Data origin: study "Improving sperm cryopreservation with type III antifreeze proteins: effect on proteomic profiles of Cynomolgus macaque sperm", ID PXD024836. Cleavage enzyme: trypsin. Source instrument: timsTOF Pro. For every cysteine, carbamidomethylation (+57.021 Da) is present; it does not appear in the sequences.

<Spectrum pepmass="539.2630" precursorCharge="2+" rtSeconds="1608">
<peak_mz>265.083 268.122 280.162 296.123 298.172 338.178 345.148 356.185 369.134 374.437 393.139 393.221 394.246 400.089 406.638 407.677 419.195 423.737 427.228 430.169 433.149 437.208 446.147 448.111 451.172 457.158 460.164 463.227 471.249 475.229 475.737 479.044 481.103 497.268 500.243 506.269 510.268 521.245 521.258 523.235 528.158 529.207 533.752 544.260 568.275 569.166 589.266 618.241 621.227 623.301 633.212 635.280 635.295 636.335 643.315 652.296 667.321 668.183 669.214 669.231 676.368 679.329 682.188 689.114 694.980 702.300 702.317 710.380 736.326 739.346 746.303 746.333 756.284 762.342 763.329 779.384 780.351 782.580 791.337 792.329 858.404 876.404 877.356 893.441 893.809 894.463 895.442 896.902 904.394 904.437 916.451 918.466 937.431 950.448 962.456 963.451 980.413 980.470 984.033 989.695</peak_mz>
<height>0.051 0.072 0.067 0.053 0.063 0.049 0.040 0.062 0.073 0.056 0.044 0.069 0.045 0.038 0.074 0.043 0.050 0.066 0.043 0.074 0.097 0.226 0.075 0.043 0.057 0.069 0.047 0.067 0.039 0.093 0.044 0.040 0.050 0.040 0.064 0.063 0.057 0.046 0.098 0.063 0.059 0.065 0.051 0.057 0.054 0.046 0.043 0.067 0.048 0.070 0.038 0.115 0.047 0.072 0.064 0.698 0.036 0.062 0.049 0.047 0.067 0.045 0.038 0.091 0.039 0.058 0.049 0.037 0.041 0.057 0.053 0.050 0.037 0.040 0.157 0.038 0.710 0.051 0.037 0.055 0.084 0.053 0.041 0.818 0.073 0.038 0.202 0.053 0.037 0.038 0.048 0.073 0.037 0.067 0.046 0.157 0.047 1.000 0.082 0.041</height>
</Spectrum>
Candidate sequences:
1) PSLQNTFDR (prob. 0.99)
Theoretical neutral mass: 1076.5251 Da
Error: -12.6 ppm
Intensity explained: 47%
Observed mass: 1076.511 Da
Specificity: one end was not made by the enzyme
Order not fixed by the main ion series: N5-T6, F7-R9
Ions assigned: b3-H2O (280.162); b3 (298.172); y3-H2O (419.195); y3 (437.208); b6-H2O (623.301); y5-NH3 (635.280); y5 (652.296); y6-H2O (762.342); y6-NH3 (763.329); y6 (780.351); y7-NH3 (876.404); y7 (893.441); y8-H2O (962.456); y8-NH3 (963.451); y8 (980.470)